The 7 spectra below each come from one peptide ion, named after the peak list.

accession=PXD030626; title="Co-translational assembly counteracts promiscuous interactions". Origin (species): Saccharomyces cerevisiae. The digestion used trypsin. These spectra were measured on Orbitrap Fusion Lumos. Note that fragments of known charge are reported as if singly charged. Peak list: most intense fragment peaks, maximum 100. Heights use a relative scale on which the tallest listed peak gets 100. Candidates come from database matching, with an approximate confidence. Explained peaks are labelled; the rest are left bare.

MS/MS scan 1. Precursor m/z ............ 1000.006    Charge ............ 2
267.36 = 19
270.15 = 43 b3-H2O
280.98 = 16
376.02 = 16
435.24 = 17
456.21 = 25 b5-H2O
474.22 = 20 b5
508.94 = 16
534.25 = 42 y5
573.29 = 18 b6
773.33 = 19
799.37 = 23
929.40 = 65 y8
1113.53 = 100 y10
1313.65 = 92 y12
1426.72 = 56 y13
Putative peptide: SSLADVLSILAMTYSENGK
Reliability: 90%

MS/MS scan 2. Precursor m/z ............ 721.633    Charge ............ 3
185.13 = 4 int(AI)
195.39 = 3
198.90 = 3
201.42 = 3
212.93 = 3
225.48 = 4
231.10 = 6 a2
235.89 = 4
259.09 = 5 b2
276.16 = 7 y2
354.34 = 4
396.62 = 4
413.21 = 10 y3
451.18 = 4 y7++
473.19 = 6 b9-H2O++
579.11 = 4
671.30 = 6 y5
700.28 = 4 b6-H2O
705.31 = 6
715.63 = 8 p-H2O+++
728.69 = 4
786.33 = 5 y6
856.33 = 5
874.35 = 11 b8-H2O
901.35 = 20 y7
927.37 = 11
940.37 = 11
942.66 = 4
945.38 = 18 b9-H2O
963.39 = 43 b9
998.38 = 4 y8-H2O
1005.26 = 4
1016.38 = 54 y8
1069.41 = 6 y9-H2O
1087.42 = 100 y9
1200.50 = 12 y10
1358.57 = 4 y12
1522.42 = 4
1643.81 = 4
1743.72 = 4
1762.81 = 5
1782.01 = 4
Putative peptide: EESKEDSSAIADDDEEHKE
Reliability: 99%

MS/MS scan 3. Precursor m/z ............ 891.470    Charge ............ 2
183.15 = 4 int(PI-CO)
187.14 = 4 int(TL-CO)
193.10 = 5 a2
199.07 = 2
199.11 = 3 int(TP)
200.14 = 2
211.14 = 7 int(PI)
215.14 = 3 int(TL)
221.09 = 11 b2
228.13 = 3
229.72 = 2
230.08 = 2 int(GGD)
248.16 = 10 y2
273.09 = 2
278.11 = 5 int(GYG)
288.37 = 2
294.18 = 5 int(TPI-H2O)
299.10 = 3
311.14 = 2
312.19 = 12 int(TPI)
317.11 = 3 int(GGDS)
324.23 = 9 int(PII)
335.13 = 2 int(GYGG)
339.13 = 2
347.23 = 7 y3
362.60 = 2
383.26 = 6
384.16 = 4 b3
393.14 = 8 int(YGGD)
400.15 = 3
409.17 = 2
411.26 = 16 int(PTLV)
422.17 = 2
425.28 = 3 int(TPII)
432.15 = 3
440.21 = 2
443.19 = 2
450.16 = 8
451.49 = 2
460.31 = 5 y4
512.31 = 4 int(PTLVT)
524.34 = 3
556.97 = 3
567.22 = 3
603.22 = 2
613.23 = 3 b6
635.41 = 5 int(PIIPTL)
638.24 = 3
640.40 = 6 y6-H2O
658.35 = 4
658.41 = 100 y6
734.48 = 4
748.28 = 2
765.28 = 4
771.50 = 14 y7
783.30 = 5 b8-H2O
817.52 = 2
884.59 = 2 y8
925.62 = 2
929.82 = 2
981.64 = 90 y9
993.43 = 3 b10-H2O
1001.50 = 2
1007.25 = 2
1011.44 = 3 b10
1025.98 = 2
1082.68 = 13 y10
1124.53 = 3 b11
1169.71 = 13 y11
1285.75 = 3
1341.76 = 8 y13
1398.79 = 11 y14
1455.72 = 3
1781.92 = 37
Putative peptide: YGYGGDSTPIIPTLVTK
Reliability: 99%

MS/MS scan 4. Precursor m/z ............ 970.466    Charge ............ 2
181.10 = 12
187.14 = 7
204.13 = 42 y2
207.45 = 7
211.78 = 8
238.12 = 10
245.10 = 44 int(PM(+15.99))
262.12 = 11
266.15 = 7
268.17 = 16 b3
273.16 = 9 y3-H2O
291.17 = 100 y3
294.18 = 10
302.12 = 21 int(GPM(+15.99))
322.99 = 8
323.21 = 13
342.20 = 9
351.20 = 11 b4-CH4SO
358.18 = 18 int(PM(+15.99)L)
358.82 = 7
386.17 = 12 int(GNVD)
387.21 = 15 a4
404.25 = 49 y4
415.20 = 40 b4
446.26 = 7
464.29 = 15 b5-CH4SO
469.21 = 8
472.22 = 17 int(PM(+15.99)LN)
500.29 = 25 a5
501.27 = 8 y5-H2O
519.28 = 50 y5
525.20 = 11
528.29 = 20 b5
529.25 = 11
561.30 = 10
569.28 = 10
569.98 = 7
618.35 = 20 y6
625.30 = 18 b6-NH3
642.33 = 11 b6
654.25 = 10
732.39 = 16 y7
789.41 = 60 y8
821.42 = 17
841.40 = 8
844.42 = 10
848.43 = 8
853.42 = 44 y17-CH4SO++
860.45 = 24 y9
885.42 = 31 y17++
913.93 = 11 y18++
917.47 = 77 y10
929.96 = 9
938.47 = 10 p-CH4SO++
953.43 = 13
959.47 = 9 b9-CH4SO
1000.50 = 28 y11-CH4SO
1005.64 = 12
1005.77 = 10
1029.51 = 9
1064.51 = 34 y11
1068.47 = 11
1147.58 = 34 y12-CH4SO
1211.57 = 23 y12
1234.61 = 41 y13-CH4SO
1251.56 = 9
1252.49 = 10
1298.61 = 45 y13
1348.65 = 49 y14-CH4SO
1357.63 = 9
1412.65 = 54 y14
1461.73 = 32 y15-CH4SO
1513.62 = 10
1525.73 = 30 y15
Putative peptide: LGPM(+15.99)LNSFM(+15.99)GAGNVDISGK
Reliability: 99%

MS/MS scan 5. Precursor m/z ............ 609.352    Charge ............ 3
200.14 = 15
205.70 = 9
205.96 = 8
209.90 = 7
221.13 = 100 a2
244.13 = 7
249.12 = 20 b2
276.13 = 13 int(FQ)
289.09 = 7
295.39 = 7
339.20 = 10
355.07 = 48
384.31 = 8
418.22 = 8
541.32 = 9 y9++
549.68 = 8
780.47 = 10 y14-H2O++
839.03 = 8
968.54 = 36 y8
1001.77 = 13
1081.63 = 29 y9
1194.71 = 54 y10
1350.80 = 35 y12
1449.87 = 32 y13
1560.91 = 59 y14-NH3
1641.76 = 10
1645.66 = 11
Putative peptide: TFQVGVLLDHLETLLK
Reliability: 90%

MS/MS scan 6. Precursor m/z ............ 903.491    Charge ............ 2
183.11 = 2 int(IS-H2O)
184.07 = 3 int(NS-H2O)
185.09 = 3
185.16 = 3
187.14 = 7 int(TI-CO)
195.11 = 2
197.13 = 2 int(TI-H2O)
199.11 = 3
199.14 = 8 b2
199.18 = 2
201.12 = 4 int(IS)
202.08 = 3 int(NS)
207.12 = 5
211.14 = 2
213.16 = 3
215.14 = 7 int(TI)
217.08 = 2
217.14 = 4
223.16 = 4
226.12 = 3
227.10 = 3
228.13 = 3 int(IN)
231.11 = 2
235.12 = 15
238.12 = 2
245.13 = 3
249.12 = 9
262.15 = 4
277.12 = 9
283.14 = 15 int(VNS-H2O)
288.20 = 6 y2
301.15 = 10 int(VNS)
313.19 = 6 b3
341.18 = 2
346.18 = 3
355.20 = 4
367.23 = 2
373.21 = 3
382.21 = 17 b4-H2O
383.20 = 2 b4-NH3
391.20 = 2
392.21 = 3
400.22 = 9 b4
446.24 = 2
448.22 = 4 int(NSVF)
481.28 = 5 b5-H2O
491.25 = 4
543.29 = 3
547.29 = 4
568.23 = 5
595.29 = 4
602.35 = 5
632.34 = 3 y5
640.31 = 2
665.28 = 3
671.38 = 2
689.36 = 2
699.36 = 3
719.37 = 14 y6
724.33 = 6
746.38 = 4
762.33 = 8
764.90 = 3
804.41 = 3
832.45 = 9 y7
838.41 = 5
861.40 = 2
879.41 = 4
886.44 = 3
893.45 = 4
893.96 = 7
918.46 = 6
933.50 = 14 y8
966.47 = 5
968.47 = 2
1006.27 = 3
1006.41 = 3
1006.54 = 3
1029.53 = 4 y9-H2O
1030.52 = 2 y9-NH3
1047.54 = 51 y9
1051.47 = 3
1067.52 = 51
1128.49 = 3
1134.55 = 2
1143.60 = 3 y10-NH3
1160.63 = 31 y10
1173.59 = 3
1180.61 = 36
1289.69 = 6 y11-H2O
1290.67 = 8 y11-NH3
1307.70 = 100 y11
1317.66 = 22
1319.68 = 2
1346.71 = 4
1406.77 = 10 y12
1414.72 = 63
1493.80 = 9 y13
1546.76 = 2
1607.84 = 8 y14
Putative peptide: VVNSVFINTISNTELR
Reliability: 99%

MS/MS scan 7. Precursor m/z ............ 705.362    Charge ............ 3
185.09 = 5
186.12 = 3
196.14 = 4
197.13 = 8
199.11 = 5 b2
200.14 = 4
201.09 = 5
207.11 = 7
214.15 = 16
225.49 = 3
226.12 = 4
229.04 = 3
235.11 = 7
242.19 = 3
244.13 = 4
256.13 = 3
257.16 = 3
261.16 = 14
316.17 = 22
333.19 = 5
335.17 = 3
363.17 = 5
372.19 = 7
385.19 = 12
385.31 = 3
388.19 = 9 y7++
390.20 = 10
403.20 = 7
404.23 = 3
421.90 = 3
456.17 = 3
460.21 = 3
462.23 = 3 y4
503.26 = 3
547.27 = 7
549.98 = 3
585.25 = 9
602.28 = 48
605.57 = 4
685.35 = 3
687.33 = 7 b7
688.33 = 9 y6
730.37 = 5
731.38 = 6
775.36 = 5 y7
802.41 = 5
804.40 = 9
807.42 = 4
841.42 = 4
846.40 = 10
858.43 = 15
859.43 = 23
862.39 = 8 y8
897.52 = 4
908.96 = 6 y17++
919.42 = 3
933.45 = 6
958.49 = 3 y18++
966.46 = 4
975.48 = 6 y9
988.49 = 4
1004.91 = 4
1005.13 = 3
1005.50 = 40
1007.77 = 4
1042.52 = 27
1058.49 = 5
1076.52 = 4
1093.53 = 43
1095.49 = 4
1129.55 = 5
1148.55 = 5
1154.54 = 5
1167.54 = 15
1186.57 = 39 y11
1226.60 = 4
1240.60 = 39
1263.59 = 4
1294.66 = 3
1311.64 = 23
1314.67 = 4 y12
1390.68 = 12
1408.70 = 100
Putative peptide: TPVSNSTLKPNLSSPESAER
Reliability: 90%